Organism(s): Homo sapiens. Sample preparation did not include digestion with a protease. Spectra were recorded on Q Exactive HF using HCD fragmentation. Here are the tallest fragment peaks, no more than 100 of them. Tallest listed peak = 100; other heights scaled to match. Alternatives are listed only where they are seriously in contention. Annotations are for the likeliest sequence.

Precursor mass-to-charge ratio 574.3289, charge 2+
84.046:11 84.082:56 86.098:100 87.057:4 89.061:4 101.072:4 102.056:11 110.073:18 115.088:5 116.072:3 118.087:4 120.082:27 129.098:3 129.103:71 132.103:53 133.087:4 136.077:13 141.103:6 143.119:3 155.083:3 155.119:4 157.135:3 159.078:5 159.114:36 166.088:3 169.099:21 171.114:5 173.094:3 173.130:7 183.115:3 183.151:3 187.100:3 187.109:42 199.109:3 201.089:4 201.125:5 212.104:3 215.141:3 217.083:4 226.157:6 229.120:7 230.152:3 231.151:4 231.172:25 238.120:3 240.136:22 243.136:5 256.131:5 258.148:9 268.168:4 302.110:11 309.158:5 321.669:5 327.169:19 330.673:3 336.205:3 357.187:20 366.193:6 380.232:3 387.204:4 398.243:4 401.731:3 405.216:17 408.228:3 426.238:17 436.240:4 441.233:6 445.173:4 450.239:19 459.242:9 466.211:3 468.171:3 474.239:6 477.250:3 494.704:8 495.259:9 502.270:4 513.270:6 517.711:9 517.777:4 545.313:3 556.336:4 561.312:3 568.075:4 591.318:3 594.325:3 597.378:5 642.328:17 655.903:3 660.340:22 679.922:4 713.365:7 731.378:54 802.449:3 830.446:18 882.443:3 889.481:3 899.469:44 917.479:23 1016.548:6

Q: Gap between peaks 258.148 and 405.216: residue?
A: The gap amounts to 147.068; the matching residue is phenylalanine (F) at residue mass 147.068.

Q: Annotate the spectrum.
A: imm. L/I (86.098), imm. K-NH3 (84.082), b7 (731.378), y1 (132.103), b9-H2O (899.469), int. VS (187.109), int. VS-CO (159.114), imm. F (120.082), y2 (231.172), b9 (917.479), b2-H2O (240.136), b6 (660.340), int. PA (169.099), b7-H2O^2+ (357.187), b9-H2O^2+ (450.239), int. PASA (327.169), b8 (830.446), b3 (405.216), int. PASAV (426.238), b6-H2O (642.328), imm. E (102.056), imm. E-H2O (84.046), b9^2+ (459.242), b2 (258.148), b7-H2O (713.365), int. PA-CO (141.103), b7^2+ (366.193), b10 (1016.548), int. PASAVS (513.270), int. AV (171.114), b6-H2O^2+ (321.669), int. AS (159.078), int. PAS (256.131), b3-H2O (387.204), b4 (502.270), int. AV-CO (143.119), int. PAS-H2O (238.120), a8 (802.449), a2 (230.152), b6^2+ (330.673), a9 (889.481)

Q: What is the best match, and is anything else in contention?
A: KEFPASAVSVL [firm]

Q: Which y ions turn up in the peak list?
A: y1 and y2.

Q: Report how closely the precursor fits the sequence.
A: The calculated m/z comes out at 574.3215, for an error of +12.9 ppm.

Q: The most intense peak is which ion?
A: The ion observed at m/z 86.098 is imm. L/I. It represents the immonium ion of leucine or isoleucine.

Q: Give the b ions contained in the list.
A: b2, b3, b4, b6, b7, b8, b9 and b10.